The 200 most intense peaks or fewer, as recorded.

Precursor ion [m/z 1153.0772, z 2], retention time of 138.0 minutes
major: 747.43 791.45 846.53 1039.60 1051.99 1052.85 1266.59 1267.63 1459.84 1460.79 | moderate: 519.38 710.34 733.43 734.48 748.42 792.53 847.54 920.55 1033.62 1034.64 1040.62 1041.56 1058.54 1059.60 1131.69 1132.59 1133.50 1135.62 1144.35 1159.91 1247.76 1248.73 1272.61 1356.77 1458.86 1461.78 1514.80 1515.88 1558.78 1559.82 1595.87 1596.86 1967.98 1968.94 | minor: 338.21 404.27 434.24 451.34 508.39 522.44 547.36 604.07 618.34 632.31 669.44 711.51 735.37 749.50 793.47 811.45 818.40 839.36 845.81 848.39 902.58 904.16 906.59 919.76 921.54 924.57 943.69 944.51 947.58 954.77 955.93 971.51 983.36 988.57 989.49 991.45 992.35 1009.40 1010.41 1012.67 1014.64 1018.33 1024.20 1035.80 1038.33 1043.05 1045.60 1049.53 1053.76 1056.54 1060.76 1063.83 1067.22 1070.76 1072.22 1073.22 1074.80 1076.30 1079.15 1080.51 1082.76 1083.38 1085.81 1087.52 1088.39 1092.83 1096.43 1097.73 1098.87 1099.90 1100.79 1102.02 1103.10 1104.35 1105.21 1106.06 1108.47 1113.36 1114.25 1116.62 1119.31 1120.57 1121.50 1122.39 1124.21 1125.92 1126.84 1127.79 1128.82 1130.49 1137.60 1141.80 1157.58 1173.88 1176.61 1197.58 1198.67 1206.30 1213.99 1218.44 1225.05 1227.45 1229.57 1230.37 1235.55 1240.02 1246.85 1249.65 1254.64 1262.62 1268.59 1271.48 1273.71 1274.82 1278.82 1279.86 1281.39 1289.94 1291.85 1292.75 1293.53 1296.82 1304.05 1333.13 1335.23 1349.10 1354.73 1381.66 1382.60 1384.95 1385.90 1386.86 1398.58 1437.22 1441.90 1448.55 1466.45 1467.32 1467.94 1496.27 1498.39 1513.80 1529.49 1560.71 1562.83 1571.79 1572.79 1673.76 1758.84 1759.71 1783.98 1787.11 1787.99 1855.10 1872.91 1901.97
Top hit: (+304.21)-ELYTLDGTVGIEC(+57.02)PDYR, probability 99%
Calculated mass: 2304.1269 Da
Precursor mass error: +5.6 ppm
Cleavages seen: 9 of 16
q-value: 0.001
Taxon: Homo sapiens
Precursor neutral mass: 2304.140 Da
Residues whose order the peaks leave open: Y3-T4, G7-T8, G10-I11, E12-D15, Y16-R17
Fragment ions: 338.21 -> y2 | 434.24 -> b1 | 519.38 -> a2 | 547.36 -> b2 | 710.34 -> y5 or b3 | 811.45 -> b4 | 839.36 -> y6 | 906.59 -> b5-H2O | 924.57 -> b5 | 991.45 -> y8-H2O | 1009.40 -> y8 | 1039.60 -> b6 | 1040.62 -> b6 M+1 | 1108.47 -> y9 | 1144.35 -> precursor-H2O²⁺ | 1197.58 -> b8 | 1198.67 -> b8 M+1 | 1266.59 -> y11 | 1267.63 -> y11 M+1 | 1296.82 -> b9 | 1381.66 -> y12 | 1382.60 -> y12 M+1 | 1595.87 -> b12 or y14 | 1758.84 -> y15 | 1967.98 -> b15 | 1968.94 -> b15 M+1

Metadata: Taxonomy: Homo sapiens. Conditions of this sample: strain: HEK293A; material: cells; extract: streptavidin pulldown of biotinylated proteins; multiplexed conditions: Galphaq(Q209L)-TurboID, Galphaq(wild type)-TurboID, TurboID-CaaX control. Digested with trypsin. MS instrument: Orbitrap Fusion | fragmentation: CID. Fragment masses are of low resolution, good to about 0.5 m/z.